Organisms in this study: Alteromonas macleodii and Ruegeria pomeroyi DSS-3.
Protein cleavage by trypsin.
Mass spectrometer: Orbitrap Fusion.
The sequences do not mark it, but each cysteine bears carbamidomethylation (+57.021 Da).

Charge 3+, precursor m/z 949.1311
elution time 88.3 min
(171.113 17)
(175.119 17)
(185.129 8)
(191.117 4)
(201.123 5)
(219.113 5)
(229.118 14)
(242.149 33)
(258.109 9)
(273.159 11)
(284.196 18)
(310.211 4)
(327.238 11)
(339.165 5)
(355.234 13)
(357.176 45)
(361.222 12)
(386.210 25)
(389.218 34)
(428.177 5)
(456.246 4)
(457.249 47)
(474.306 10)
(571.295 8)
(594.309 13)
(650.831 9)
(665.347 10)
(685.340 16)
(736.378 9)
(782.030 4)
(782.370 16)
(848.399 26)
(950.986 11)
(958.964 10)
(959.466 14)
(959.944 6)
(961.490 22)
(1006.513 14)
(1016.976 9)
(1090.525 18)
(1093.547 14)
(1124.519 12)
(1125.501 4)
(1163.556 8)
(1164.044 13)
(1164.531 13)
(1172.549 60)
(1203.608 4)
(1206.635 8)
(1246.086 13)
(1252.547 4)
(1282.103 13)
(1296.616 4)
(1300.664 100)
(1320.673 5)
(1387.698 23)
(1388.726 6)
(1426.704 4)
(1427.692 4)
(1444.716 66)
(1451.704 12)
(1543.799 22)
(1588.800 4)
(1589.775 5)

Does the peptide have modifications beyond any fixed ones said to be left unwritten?
Modifications to report: none.

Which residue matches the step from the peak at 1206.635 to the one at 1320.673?
The step is 114.038; asparagine (N) has residue mass 114.043 and matches it.

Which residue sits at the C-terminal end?
Arginine, R.

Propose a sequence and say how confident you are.
- IGIAFPSQDAEGAHMNLSGGGVAAHAPNR 99%

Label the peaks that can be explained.
1172.549 is y24²⁺; 457.249 is y4; 389.218 is int. GIAF; 242.149 is int. GIA; 386.210 is y3; 284.196 is b3; 175.119 is y1; 171.113 is b2; 1093.547 is y12; 959.466 is y20²⁺ isotope; 1006.513 is y11; 594.309 is y5; 1164.044 is y24-NH3²⁺; 355.234 is b4; 1246.086 is y25²⁺; 1451.704 is y15; 327.238 is a4; 958.964 is y20²⁺; 665.347 is y6; 736.378 is y7; 258.109 is int. AEG; 1206.635 is y13; 1163.556 is y24-H2O²⁺; 428.177 is int. PSQD; 1320.673 is y14; 1588.800 is y16

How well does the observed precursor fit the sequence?
The calculated value is m/z 949.1315, and the resulting error is -0.4 ppm.

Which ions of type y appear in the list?
y1, y3, y4, y5, y6, y7, y11, y12, y13, y14, y15, y16, y20, y24 and y25.